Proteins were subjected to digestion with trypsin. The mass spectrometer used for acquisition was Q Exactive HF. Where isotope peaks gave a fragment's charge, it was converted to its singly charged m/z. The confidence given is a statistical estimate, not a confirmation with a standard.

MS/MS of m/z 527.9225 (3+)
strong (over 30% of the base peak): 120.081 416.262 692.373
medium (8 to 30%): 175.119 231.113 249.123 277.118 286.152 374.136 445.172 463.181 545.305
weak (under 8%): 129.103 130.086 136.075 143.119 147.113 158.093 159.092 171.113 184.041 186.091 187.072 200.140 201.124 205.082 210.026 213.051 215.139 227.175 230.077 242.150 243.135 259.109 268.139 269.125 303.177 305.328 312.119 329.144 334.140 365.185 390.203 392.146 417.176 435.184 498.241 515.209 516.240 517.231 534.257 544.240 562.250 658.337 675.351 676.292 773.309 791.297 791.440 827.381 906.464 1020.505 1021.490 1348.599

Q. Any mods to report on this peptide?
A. The answer is no.

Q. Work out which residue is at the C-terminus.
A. R = arginine.

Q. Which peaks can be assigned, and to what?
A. 175.119: y1, 303.177: y2, 416.262: y3, 545.305: y4, 692.373: y5, 791.440: y6, 906.464: y7, 1020.505: y8, 277.118: b2, 392.146: b3, 463.181: b4, 562.250: b5, 676.292: b6, 158.093: y1-NH3, 286.152: y2-NH3, 675.351: y5-NH3, 259.109: b2-H2O, 374.136: b3-H2O, 445.172: b4-H2O, 544.240: b5-H2O, 773.309: b7-H2O, 249.123: a2, 435.184: a4, 534.257: a5, 143.119: internal-AV-CO, 171.113: internal-AV, 187.072: internal-DA, 215.139: internal-EL-CO, 230.077: internal-ND, 242.150: internal-LQ, 243.135: internal-EL, 329.144: internal-VND, 334.140: internal-FDA, 390.203: internal-FEL, 120.081: imm(F)

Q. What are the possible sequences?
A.
  EFDAVNDVFELQR, probability 99%

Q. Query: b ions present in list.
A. b2, b3, b4, b5 and b6.